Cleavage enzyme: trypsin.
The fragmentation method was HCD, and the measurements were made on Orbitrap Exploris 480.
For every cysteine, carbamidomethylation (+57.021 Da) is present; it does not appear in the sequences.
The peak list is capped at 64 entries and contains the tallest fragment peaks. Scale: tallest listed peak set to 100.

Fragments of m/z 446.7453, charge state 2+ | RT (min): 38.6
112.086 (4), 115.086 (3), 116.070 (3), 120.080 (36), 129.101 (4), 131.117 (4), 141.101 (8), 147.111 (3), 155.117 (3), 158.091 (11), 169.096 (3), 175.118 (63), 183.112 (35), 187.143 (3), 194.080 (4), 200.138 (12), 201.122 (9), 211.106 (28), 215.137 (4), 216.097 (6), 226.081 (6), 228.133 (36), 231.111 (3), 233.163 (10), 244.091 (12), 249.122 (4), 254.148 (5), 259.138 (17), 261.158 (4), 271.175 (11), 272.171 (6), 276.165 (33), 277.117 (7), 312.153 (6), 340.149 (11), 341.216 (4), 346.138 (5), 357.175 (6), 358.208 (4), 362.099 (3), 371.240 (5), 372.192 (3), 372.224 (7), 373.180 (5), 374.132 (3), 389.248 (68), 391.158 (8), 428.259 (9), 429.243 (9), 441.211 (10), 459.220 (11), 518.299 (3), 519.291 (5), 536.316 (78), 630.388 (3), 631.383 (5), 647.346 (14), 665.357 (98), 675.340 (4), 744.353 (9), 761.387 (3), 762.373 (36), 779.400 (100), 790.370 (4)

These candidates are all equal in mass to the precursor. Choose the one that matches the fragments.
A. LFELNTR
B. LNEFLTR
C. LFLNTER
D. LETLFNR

LNEFLTR (B). Match counts for b and y ions: 4 for A, 8 for B, 3 for C and 2 for D.

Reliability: 0.99
Assigned peaks:
- 112.086: imm R-NH3
- 120.080: imm F
- 158.091: y(1)-NH3+
- 175.118: y(1)+
- 187.143: internal LT-CO
- 200.138: a(2)+
- 211.106: b(2)-NH3+
- 215.137: internal LT
- 216.097: internal NE-CO
- 226.081: internal NE-H2O
- 228.133: b(2)+
- 233.163: internal FL-CO
- 244.091: internal NE
- 249.122: internal EF-CO
- 259.138: y(2)-NH3+
- 261.158: internal FL
- 276.165: y(2)+
- 277.117: internal EF
- 340.149: b(3)-NH3+
- 357.175: b(3)+
- 371.240: y(3)-H2O+
- 372.224: y(3)-NH3+
- 389.248: y(3)+
- 391.158: internal NEF
- 519.291: y(4)-NH3+
- 536.316: y(4)+
- 647.346: y(5)-H2O+
- 665.357: y(5)+
- 761.387: y(6)-H2O+
- 762.373: y(6)-NH3+
- 779.400: y(6)+